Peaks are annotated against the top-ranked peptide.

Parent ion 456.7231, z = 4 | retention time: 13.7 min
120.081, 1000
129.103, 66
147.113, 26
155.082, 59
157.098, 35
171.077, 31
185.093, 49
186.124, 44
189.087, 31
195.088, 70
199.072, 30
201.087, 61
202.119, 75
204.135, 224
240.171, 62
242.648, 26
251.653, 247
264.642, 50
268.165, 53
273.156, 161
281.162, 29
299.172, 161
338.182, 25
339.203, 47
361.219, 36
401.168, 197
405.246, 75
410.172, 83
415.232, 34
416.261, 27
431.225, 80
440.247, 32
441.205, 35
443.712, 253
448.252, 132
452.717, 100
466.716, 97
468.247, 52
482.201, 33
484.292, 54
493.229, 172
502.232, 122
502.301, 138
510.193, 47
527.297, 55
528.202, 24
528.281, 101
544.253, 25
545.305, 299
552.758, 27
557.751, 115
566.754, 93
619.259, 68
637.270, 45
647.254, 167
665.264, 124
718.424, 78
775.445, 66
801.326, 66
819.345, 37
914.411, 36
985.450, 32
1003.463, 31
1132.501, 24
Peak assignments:
mz,ion
147.113,y1+ +K
204.135,y2+ +G
361.219,y3+ +R(cit)
448.252,y4+ +S
545.305,y5+ +P
273.156,y5++
528.202,b5+
665.264,b6+ +H
819.345,b8+ +PG
410.172,b8++
466.716,b9++ +I
1003.463,b10+ +A
502.232,b10++
1132.501,b11+ +E
566.754,b11++
129.103,y1-H2O+
186.124,y2-H2O+
431.225,y4-NH3+
527.297,y5-H2O+
528.281,y5-NH3+
264.642,y5-NH3++
199.072,b2-H2O+
510.193,b5-H2O+
647.254,b6-H2O+
801.326,b8-H2O+
401.168,b8-H2O++
914.411,b9-H2O+
985.450,b10-H2O+
493.229,b10-H2O++
557.751,b11-H2O++
189.087,a2+
637.270,a6+
155.082,internal PG
157.098,internal PS-CO
185.093,internal PS
201.087,internal AE
268.165,internal PGI
339.203,internal PGIA
468.247,internal PGIAE
120.081,imm. F
Sequences that fit:
* ESSSHHPGIAEFPSR(cit)GK	90%
Calculated mass: 1822.8598 Da
Share of listed intensity explained: 70%
Bond coverage: 11 of 16
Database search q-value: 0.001
From protein: Fibrinogen alpha chain (FGA, P02671)
Observed mass: 1822.863 Da
Residues the ladder does not order: E1-H5, P7-G8

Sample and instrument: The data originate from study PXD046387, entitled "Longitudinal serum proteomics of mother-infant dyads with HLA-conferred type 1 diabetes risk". Sample species: Homo sapiens. The sample: material: cord blood serum; clinical group: HLA-conferred type 1 diabetes risk; time: birth. The digest was prepared with trypsin. Run on Q Exactive HF, fragmented with HCD.